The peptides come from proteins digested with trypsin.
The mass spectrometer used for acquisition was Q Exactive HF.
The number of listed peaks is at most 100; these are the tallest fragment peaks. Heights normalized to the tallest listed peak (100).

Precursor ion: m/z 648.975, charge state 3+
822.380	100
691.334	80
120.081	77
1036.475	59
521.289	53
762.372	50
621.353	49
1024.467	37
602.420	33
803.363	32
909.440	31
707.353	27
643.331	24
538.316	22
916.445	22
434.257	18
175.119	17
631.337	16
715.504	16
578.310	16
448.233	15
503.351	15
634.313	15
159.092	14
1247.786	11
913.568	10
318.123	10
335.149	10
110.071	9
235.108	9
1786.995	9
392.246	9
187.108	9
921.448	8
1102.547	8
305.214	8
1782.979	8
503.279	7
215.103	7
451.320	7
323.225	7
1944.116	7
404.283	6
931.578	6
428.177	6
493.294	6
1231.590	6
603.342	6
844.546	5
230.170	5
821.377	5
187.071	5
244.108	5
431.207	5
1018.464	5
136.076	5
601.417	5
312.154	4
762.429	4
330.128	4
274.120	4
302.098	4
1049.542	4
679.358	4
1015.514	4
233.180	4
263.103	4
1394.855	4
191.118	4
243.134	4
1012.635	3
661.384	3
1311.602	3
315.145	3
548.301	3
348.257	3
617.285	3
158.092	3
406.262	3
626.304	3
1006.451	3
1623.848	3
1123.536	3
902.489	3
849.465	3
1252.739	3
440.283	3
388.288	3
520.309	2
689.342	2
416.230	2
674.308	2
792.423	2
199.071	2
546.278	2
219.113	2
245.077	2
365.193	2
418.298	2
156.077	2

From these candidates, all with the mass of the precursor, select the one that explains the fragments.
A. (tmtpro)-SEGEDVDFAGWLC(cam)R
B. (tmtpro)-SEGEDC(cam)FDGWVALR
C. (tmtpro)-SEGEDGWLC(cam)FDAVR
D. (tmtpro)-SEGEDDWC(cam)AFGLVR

A, i.e. (tmtpro)-SEGEDVDFAGWLC(cam)R. Tally of matched b and y ions: 17 for A, 7 for B, 7 for C and 7 for D.

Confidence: very strong, 99%
Assigned peaks:
| m/z | ion |
|---|---|
| 120.081 | immonium F |
| 158.092 | y(1)-NH3 |
| 159.092 | immonium W |
| 175.119 | y(1) |
| 187.071 | int EG |
| 187.108 | int DV-CO |
| 191.118 | int FA-CO |
| 215.103 | int DV |
| 219.113 | int FA |
| 235.108 | int DF-CO |
| 244.108 | int GW |
| 245.077 | int ED |
| 263.103 | int DF |
| 274.120 | int LC(cam) |
| 302.098 | int GED |
| 305.214 | intact tag |
| 315.145 | int AGW |
| 318.123 | y(2)-NH3 |
| 330.128 | int DVD |
| 335.149 | y(2) |
| 392.246 | b(1) |
| 431.207 | y(3)-NH3 |
| 448.233 | y(3) |
| 493.294 | a(2) |
| 503.279 | b(2)-H2O |
| 521.289 | b(2) |
| 578.310 | b(3) |
| 617.285 | y(4)-NH3 |
| 634.313 | y(4) |
| 674.308 | y(5)-NH3 |
| 679.358 | a(4) |
| 689.342 | b(4)-H2O |
| 691.334 | y(5) |
| 707.353 | b(4) |
| 762.372 | y(6) |
| 822.380 | b(5) |
| 909.440 | y(7) |
| 921.448 | b(6) |
| 1006.451 | y(8)-H2O |
| 1018.464 | b(7)-H2O |
| 1024.467 | y(8) |
| 1036.475 | b(7) |
| 1123.536 | y(9) |
| 1311.602 | b(10) |
Apparently also in the isolation window: (tmtpro)-VVVIESVLC(cam)PSHFR, charge 3, m/z 649.37; its peaks: b(2) 503.351, y(4) 546.278, b(3) 602.420, y(5) 643.331, b(4) 715.504, y(6) 803.363, b(5) 844.546, y(7) 916.445, b(6) 931.578, y(8) 1015.514, y(9) 1102.547, y(10) 1231.590